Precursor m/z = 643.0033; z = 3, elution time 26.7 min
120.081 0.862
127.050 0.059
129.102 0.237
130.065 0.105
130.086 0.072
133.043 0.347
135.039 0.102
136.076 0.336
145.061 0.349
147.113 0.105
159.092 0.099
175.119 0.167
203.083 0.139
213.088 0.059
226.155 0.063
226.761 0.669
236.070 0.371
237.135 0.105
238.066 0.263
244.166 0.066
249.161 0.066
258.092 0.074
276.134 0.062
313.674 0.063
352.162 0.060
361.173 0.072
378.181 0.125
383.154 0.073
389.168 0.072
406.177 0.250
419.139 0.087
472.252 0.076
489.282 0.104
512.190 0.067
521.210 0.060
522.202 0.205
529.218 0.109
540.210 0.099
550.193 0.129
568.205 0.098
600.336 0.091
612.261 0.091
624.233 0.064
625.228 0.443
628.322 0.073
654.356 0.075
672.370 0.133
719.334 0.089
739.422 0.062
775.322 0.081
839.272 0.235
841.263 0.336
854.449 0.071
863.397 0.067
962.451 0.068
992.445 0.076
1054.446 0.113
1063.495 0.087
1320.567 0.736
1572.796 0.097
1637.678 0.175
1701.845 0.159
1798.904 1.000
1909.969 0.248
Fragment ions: y1+ at 175.119; b2+ at 226.155; y5++ at 313.674; y4-NH3+ at 472.252; y4+ at 489.282; y6+ at 739.422; y7+ at 854.449; y13+ at 1572.796; y14+ at 1701.845; y15+ at 1798.904
Candidate sequences:
#1 KPEIQNEIVDLHNSLR and a sodium ion in place of a proton (+21.982 Da), position not fixed by the fragments, good, 90%
Observed mass: 1925.988 Da

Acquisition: Experimental condition: material: venom (pooled per species); extract: in-solution tryptic digest (FASP); setting: wild-caught, Amazon rainforest. Protein cleavage by trypsin. What were the spectra measured on? Orbitrap Exploris 480.